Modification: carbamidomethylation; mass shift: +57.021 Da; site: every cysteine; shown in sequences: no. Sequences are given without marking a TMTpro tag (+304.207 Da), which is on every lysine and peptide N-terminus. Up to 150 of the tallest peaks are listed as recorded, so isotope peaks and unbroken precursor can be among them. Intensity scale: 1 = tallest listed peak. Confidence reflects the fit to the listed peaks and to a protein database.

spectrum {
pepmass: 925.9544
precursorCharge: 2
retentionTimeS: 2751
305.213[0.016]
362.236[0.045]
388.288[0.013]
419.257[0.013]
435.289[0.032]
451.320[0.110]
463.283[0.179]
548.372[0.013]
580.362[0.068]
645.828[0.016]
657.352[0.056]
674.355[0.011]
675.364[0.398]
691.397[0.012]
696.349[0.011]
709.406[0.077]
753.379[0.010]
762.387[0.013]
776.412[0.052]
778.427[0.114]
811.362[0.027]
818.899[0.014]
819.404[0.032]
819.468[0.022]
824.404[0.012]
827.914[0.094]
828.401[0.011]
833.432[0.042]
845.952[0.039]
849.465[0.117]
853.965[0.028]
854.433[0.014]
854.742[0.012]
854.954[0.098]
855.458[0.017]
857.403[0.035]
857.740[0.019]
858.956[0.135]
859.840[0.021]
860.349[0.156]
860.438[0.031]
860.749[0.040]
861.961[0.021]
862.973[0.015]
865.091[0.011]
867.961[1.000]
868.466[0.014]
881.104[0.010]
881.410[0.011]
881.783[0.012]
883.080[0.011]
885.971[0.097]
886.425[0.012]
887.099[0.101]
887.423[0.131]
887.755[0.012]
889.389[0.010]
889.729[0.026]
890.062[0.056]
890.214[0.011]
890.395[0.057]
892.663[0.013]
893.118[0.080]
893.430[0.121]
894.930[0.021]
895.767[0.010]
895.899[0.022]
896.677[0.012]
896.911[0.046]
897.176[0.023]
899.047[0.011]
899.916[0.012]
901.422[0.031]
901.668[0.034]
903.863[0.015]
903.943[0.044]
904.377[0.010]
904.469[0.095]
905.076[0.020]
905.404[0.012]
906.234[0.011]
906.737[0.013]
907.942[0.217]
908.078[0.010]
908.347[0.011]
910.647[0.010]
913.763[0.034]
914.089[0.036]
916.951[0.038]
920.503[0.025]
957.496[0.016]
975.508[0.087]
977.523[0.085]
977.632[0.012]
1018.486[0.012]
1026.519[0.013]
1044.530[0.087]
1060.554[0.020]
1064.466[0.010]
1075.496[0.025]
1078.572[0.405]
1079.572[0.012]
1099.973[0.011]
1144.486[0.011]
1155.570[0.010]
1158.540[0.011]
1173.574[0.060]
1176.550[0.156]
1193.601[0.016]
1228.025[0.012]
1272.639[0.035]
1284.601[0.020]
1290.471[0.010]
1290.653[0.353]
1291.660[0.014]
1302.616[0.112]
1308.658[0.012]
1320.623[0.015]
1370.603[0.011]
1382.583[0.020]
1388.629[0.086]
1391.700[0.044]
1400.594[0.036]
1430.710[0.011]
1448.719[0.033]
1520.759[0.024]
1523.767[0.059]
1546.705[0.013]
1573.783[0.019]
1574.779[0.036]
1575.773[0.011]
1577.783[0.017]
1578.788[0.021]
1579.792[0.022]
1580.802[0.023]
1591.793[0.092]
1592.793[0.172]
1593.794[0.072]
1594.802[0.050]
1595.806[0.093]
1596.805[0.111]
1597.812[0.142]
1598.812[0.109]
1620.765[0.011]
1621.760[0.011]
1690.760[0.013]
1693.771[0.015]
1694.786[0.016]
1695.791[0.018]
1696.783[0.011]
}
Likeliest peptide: GTPDTGAAS(+79.97)EEK
Match confidence: 0.99
Alternatives: nothing close
Modifications: phosphorylation on S9 | Backbone bonds with an ion: 10 of 11 | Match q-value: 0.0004 | Protein: Eukaryotic translation initiation factor 5B (Eif5b, Q05D44)
Fragment annotation: 305.213 = intact tag; 362.236 = b1; 435.289 = a2; 451.320 = y1; 463.283 = b2; 580.362 = y2; 645.828 = y10-H3PO4++; 657.352 = b4-H2O; 675.364 = b4; 691.397 = y3-H2O; 696.349 = y11-H3PO4++; 709.406 = y3; 776.412 = b5; 778.427 = y4-H3PO4; 833.432 = b6; 849.465 = y5-H3PO4; 904.469 = b7; 916.951 = prec-H2O++; 920.503 = y6-H3PO4; 957.496 = b8-H2O; 975.508 = b8; 977.523 = y7-H3PO4; 1018.486 = y6; 1044.530 = b9-H3PO4; 1075.496 = y7; 1078.572 = y8-H3PO4; 1079.572 = y8-H3PO4 isotope; 1158.540 = y8-H2O; 1173.574 = b10-H3PO4; 1176.550 = y8; 1193.601 = y9-H3PO4; 1290.653 = y10-H3PO4; 1291.660 = y10-H3PO4 isotope; 1302.616 = b11-H3PO4; 1382.583 = b11-H2O; 1388.629 = y10; 1391.700 = y11-H3PO4; 1400.594 = b11

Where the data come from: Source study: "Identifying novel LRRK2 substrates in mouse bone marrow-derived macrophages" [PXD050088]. Species sampled: Mus musculus. Recorded for this sample: material: bone marrow-derived macrophages. The proteins were cleaved with trypsin. Run on Orbitrap Eclipse, fragmented with CID.